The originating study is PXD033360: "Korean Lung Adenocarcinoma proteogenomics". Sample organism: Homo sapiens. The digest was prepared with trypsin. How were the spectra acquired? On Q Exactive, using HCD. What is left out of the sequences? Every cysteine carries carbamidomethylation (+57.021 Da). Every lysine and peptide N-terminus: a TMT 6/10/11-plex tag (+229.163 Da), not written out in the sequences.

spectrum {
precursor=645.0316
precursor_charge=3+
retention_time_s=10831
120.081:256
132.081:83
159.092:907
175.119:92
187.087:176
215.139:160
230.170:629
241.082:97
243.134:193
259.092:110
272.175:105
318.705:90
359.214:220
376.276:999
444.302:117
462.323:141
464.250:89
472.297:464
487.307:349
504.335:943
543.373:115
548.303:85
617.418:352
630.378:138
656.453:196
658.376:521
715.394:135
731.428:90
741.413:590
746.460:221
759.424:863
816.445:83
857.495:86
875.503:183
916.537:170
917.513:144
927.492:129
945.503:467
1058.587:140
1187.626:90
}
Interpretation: ELWTWLEELQK (99%)
Modifications: only the fixed ones
Elemental formula: C86[13C]8H143N17[15N]2O24
Bonds covered: 10 of 10
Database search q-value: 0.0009
Protein match: Triple functional domain protein (TRIO, O75962)
Protein positions: 682-692
Protein's organism: Homo sapiens
Measured neutral mass: 1932.073 Da
Identified fragments:
- y1, 376.276
- y2, 504.335
- y3, 617.418
- y4, 746.460
- y5, 875.503
- b1, 359.214
- b2, 472.297
- b3, 658.376
- b4, 759.424
- b5, 945.503
- b6, 1058.587
- b7, 1187.626
- y2-NH3, 487.307
- y5-H2O, 857.495
- b4-H2O, 741.413
- b5-H2O, 927.492
- a2, 444.302
- a3, 630.378
- a4, 731.428
- a5, 917.513
- internal LE-CO, 215.139
- internal EE-H2O, 241.082
- internal LE, 243.134
- internal EE, 259.092
- imm(W), 159.092
- tag ion, 230.170